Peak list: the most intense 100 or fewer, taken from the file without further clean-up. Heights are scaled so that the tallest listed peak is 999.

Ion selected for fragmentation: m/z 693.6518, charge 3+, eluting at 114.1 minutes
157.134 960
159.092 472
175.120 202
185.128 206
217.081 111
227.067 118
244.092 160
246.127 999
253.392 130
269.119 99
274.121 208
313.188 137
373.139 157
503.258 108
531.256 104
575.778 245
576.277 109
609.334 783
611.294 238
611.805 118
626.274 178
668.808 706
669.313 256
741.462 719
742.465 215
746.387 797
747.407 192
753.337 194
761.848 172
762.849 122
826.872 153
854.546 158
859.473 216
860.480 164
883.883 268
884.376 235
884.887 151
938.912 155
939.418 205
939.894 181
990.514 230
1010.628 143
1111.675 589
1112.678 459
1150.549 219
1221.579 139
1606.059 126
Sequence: ALQDEWDAC(+57.02)MLHSFSLR, secure, 99%
Calculated mass: 2077.9350 Da
Precursor error: -0.7 ppm
Explained intensity: 56%
Backbone bonds with an ion: 11 of 16
Protein match: Pre-mRNA-processing factor 19 (NEMVEDRAFT_v1g199033, A7RLW2)
Organism: Nematostella vectensis
Assignments:
157.134,a2
746.387,y6
609.334,y5
668.808,y11++
159.092,imm W
883.883,y14++
669.313,y11++ M+1
575.778,y9++
611.294,y10++
990.514,y8
1150.549,y9
859.473,y7
185.128,b2
939.418,y15-H2O++ M+1
175.120,y1
753.337,y12-NH3++
761.848,y12++
860.480,y7 M+1
244.092,int QD
938.912,y15-H2O++
1221.579,y10
313.188,b3
576.277,y9++ M+1

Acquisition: The sample was sourced from Nematostella vectensis. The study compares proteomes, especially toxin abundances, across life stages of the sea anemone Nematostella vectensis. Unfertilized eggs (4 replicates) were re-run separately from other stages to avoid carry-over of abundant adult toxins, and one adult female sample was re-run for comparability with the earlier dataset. The peptides come from proteins digested with trypsin. Which instrument and fragmentation? Q Exactive and HCD.